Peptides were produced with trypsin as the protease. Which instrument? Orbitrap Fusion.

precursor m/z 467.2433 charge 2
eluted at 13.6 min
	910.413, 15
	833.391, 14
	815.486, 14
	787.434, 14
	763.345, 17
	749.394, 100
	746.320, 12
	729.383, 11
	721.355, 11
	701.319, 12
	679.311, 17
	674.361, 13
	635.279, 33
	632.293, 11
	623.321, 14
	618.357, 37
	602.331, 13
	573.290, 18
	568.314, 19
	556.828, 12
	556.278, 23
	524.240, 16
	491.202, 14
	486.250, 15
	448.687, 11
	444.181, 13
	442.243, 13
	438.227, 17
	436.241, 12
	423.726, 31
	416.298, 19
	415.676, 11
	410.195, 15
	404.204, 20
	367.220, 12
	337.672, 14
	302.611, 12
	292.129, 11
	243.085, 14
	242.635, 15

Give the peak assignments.
749.394: y6
618.357: y5
423.726: y7++
416.298: y3

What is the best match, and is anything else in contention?
1. SPMSDLRK (prob. 0.98)
Looks chimeric with: HDTHFQEEMAR/3 at m/z 467.54, with b4 491.202, y5 635.279, y6 763.345, y7 910.413